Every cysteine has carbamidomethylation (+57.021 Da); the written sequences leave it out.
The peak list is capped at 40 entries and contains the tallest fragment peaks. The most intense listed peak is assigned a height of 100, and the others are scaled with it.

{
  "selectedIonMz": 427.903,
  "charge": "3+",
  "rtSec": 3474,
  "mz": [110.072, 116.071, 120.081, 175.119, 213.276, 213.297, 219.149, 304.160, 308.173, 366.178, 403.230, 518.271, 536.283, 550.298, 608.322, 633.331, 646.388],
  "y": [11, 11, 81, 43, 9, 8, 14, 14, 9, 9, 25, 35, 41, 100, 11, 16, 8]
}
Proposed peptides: {"VAHLDPVFVER": "99%"}
Molecular formula: C59H92N16O16; Theoretical neutral mass: 1280.6877 Da; Share of listed intensity explained: 86%; Bonds covered: 7 of 10; Observed mass: 1280.687 Da
Fragment ions:
- y4, 550.30
- F immonium, 120.08
- y1, 175.12
- b5, 536.28
- b5-H2O, 518.27
- y3, 403.23
- b6, 633.33
- y2, 304.16
- H immonium, 110.07
- b3, 308.17
- HLD internal, 366.18

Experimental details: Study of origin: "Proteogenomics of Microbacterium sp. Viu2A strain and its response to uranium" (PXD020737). The sample analysed here came from Microbacterium sp. Recorded for this sample: strain: Viu2A. The digest was prepared with trypsin. Tandem mass spectra were obtained on Q Exactive HF.